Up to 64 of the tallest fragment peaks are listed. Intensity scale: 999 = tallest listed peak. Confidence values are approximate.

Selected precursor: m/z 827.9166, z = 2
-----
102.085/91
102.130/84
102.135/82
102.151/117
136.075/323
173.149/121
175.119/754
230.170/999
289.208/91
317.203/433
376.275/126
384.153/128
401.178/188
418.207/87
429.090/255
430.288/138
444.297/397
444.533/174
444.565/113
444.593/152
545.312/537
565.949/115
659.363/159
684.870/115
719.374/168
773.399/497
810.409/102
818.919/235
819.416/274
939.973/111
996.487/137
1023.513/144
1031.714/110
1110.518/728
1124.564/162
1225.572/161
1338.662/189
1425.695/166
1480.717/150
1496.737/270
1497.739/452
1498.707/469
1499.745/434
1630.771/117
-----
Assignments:
y1: 175.119
y3: 418.207
y6: 719.374
y8: 996.487
y9: 1110.518
b1: 317.203
b2: 430.288
b3: 545.312
b4: 659.363
b5: 773.399
b7: 1023.513
b8: 1124.564
b11: 1480.717
y3-NH3: 401.178
a1: 289.208
prec-H2O²⁺: 818.919
prec-NH3²⁺: 819.416
Y immonium: 136.075
whole tag: 230.170
Top hit: [TMT6plex]-SLDNNYSTLNER
How sure: 0.99
Competing matches: nothing close
Calculated monoisotopic mass: 1653.8161 Da
Precursor mass error: +1.5 ppm
Matched intensity: 57%
Bond coverage: 10 of 11
Protein's organism: Rattus norvegicus
Precursor neutral mass: 1653.819 Da
Stretches of unproven order: N10-E11

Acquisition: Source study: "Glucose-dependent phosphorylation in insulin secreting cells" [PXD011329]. Organism of origin: Rattus norvegicus. Sample details: strain: INS-1E; material: cell lysate; medium: Krebs-Ringer bicarbonate HEPES buffer; multiplexed conditions: high glucose 16.7 mM and low glucose 2.5 mM at 5, 30 and 60 min. The protease used was trypsin. Source instrument: LTQ Orbitrap Elite.